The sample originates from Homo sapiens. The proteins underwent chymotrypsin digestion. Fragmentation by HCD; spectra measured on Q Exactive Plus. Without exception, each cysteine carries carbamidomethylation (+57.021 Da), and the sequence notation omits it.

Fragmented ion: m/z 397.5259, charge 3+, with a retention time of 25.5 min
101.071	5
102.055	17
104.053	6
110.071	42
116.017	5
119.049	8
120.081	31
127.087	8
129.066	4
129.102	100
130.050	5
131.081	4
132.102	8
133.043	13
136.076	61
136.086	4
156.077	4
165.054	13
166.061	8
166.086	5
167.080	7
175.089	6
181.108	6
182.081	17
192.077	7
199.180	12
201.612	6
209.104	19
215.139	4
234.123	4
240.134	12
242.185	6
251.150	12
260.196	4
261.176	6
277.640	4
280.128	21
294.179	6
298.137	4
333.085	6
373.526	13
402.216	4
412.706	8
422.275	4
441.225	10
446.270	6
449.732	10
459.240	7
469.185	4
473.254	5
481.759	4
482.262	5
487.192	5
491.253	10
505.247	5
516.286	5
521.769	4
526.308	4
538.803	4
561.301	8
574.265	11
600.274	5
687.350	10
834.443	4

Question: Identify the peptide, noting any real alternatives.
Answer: KICGDIHGQY
Match probability: 99%

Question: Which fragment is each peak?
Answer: 136.076 Imm-Y | 110.071 Imm-H | 182.081 y1 | 133.043 Imm-C(cam) | 574.265 b5 | 687.350 b6 | 412.706 b7++ | 459.240 b4 | 242.185 b2 | 201.612 b3++ | 333.085 internal CGD | 101.071 Imm-Q | 487.192 y4-NH3 | 505.247 b9++ | 600.274 y5-NH3 | 402.216 b3

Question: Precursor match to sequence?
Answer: theoretical_mz=397.5256; error=+0.7 ppm.

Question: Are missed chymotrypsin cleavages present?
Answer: No missed sites.